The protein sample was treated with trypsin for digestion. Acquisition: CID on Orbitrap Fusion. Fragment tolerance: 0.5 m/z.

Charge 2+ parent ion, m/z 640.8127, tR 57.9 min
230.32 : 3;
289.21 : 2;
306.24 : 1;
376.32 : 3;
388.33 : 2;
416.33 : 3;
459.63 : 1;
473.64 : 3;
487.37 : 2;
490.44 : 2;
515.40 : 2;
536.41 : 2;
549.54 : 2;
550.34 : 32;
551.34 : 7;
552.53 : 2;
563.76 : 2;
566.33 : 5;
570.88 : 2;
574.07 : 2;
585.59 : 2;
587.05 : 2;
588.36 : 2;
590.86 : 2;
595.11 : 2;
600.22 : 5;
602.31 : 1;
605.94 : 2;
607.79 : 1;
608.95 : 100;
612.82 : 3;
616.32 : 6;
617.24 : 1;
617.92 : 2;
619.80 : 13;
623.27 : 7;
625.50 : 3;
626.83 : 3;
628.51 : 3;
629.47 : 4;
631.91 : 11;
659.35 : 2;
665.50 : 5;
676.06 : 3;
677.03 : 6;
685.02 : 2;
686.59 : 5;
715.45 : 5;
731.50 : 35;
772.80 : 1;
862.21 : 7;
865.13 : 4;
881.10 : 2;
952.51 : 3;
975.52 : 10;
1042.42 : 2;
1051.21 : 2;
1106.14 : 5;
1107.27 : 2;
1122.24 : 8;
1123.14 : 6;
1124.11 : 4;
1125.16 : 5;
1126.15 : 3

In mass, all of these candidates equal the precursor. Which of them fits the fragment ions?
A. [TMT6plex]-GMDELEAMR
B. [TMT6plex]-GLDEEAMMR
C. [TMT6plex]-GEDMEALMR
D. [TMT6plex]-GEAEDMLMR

D
Ion matches (b and y): 4 for A, 5 for B, 8 for C and 11 for D.

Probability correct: 99%
Peak assignments: {"306.24": "y2", "416.33": "b2", "550.34": "y4", "551.34": "y4 isotope", "588.36": "a4", "616.32": "b4", "617.24": "b4 isotope", "631.91": "p-H2O(2+)", "665.50": "y5", "731.50": "b5", "975.52": "b7"}